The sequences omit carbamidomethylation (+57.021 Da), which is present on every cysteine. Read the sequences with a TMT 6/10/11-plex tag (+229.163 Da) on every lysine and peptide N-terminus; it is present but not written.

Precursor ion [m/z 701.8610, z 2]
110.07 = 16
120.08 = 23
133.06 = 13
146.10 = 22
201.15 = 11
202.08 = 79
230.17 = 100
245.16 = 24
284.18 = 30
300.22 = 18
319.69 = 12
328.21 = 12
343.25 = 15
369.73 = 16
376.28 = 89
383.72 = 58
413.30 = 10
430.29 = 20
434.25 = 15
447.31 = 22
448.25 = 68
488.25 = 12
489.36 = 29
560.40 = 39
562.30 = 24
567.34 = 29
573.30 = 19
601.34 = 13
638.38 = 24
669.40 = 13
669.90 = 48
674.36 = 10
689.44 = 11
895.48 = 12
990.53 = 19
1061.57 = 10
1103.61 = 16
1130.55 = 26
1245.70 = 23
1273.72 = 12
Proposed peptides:
  SLHAQEIDFN [confident]
Modified residues: only the fixed ones; Calculated mass: 1401.7091 Da; Error: -1.2 ppm; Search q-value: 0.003; Observed mass: 1401.707 Da; Specificity: one end was not made by the enzyme; Order not fixed by the main ion series: S1-L2, I7-D8
Explained peaks:
133.06: y1
430.29: b2
567.34: b3
638.38: b4
383.72: b5++
895.48: b6
448.25: b6++
562.30: b8++
110.07: imm(H)
120.08: imm(F)
230.17: intact tag

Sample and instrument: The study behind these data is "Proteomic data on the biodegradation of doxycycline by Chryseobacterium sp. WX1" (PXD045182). Taxon: Chryseobacterium sp. P567. Sample details: strain: WX1; material: cells; time: 24 h; medium: doxycycline degradation medium. The proteins underwent trypsin digestion. Which instrument and fragmentation? Orbitrap Exploris 480 and HCD.